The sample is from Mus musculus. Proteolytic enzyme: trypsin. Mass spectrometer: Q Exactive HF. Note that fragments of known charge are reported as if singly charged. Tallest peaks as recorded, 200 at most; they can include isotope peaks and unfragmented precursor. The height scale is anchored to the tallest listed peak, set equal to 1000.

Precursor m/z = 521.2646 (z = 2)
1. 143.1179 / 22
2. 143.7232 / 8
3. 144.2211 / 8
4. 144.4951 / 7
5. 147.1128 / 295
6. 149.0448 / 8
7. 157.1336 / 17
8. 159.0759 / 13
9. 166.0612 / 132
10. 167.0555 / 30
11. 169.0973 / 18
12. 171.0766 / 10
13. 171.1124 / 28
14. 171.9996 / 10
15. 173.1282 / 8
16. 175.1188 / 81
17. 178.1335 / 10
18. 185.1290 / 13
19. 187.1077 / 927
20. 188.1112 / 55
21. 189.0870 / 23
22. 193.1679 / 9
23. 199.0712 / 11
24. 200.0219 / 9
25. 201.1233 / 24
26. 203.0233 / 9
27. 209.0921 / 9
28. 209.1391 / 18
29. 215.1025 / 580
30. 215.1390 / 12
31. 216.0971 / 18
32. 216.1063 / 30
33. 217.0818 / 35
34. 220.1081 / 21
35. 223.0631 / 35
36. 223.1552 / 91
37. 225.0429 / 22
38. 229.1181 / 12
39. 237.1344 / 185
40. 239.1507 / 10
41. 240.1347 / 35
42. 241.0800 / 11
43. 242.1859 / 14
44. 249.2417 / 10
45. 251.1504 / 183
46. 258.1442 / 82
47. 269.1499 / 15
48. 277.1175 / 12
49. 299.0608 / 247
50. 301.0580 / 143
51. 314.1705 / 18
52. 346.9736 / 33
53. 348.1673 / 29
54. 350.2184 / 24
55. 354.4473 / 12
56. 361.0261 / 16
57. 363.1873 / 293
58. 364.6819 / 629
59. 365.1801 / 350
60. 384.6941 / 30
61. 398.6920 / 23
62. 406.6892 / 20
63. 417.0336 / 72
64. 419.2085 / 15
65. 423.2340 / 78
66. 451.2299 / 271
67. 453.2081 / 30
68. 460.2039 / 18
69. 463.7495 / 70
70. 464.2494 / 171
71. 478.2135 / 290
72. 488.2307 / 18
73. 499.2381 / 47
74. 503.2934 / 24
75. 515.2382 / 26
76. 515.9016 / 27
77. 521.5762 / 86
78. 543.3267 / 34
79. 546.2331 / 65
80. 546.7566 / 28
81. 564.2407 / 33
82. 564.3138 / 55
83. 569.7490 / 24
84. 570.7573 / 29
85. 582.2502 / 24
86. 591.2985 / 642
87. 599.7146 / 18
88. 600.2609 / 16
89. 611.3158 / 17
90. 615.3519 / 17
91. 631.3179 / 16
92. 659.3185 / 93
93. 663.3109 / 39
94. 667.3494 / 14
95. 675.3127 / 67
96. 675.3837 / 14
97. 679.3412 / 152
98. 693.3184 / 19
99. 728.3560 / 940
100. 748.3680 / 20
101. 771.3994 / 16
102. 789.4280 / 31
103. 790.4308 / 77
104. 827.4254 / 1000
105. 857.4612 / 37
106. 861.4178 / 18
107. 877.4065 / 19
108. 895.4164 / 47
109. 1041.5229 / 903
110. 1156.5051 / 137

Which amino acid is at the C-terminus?
K = lysine.

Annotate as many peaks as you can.
147.1128 y1
187.1077 a2
188.1112 a2+i
189.0870 int(SE-CO)
199.0712 int(SE-H2O)
201.1233 int(ID-CO)
209.1391 int(VH-CO)
215.1025 b2
216.1063 b2+i
217.0818 int(SE)
223.1552 int(HI-CO)
229.1181 int(ID)
237.1344 int(VH)
251.1504 int(HI)
258.1442 y2-H2O
314.1705 b3
350.2184 int(VHI)
363.1873 y3
364.6819 y6^2
365.1801 y6^2+i
423.2340 a4
451.2299 b4
453.2081 int(HIDS)
460.2039 y4-H2O
463.7495 y8^2
478.2135 y4
564.3138 b5
591.2985 y5
679.3412 b6
728.3560 y6
748.3680 b7-H2O
827.4254 y7
877.4065 b8-H2O
895.4164 b8
1041.5229 p

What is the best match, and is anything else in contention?
DVVHIDSEK
Confidence: 99%

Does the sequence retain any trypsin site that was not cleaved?
None present.